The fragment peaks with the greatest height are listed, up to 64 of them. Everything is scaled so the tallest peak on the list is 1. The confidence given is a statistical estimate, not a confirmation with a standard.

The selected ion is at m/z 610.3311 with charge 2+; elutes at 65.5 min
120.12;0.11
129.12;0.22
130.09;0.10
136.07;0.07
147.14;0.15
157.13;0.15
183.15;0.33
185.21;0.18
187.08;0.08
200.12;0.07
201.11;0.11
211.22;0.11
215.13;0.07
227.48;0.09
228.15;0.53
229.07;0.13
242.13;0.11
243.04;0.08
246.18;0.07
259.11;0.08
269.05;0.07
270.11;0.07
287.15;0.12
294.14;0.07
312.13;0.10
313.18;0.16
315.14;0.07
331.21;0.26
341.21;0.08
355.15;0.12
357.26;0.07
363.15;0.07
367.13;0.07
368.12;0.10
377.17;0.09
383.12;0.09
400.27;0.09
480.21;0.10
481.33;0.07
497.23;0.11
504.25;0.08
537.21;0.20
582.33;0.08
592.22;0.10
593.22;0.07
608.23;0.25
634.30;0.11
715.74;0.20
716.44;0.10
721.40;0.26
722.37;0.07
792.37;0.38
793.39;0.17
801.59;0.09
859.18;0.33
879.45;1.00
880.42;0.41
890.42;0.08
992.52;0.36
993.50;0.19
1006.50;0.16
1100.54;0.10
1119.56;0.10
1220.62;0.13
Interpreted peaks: 147.14: y1 +K; 246.18: y2 +V; 377.17: y3 +M; 537.21: y4 +C(cam); 608.23: y5 +A; 721.40: y6 +L; 792.37: y7 +A; 879.45: y8 +S; 992.52: y9 +I; 497.23: y9++; 129.12: b2 +AG; 228.15: b3 +V; 341.21: b4 +I; 200.12: a3; 313.18: a4; 400.27: a5; 722.37: y6 iso1; 793.39: y7 iso1; 880.42: y8 iso1; 993.50: y9 iso1
Proposed peptides:
* AGVISALAC(cam)MVK (0.99)
Modified residues: carbamidomethylation on C9 | Precursor mass error: +1.0 ppm | Explained intensity: 49% | Bonds covered: 10 of 11 | Protein match: Protein unc-45 homolog B (UNC45B, Q8IWX7) | Position in protein: 628-639 | Species: Homo sapiens | Neutral mass: 1218.648 Da | Residues whose order the peaks leave open: A1-G2

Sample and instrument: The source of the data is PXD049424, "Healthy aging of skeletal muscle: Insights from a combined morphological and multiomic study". The biological source of the sample is Homo sapiens. Label-free proteomic profiling of healthy human skeletal muscle biopsies from two groups, to describe molecular differences in muscle under physiological conditions. The proteomes of the two groups were compared as part of a combined morphological, transcriptomic and proteomic study. Sample conditions: material: skeletal muscle biopsy; clinical group: healthy (no neuromuscular disorder); extract: whole tissue protein lysate, tryptic digest. Protease used: trypsin. Acquired on Orbitrap Fusion Lumos with HCD. Fragments were measured at unit resolution, so match them within 0.5 m/z.